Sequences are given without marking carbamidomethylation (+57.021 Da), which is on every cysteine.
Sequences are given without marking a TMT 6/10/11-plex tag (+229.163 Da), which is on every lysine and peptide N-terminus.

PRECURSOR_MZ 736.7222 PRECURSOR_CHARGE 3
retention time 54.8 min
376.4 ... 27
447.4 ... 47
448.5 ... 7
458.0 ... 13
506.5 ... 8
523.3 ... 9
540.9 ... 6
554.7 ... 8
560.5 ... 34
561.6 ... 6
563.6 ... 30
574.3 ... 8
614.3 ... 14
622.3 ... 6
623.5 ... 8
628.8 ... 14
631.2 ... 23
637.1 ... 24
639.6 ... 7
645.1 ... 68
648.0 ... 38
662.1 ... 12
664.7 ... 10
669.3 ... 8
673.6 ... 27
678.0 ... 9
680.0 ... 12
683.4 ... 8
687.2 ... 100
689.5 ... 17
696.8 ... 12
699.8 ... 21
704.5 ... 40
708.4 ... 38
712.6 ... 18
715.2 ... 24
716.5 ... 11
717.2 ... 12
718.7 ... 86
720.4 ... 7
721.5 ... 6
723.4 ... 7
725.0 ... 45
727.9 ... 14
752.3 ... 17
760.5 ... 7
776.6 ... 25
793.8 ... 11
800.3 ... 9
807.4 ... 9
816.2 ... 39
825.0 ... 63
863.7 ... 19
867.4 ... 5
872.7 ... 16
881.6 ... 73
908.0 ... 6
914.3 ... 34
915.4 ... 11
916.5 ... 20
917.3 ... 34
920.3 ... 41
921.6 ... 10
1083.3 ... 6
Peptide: GHVYNNPNYGSSELAK
Confidence: confident
PTMs: only the fixed ones
Chemical formula: C92[13C]8H152N24[15N]2O30
Theoretical neutral mass: 2207.1377 Da
Intensity explained: 48%
Cleavages seen: 11 of 15
Protein match: Arylacetamide deacetylase (AADAC, P22760)
Protein positions: 294-309
Taxon: Homo sapiens
Precursor neutral mass: 2207.145 Da
Stretches of unproven order: G1-V3, Y4-N5, P7-N8
Fragment ions: 376.4 (y1+), 447.4 (y2+), 448.5 (y2+ isotope), 458.0 (b6++), 523.3 (b3+), 560.5 (y3+), 561.6 (y3+ isotope), 563.6 (b8++), 645.1 (b9++), 648.0 (y10++), 673.6 (b10++), 689.5 (y4+), 717.2 (b11++), 760.5 (b12++), 776.6 (y5+), 800.3 (b5+), 816.2 (b13-H2O++), 825.0 (b13++), 863.7 (y6+), 872.7 (b14-H2O++), 881.6 (b14++), 908.0 (b15-H2O++), 917.3 (b15++), 920.3 (y7+)

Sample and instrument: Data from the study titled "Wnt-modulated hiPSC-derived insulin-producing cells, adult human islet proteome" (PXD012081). Sample from Homo sapiens. Sample conditions: run type: fraction series; material: hiPSC-derived pancreatic endocrine cells and adult pancreatic islets (mixed in TMT pool); extract: basic pH reversed-phase peptide fraction. The enzyme used for digestion was trypsin. Run on Orbitrap Fusion, fragmented with CID. Fragment m/z values are accurate only to about 0.5.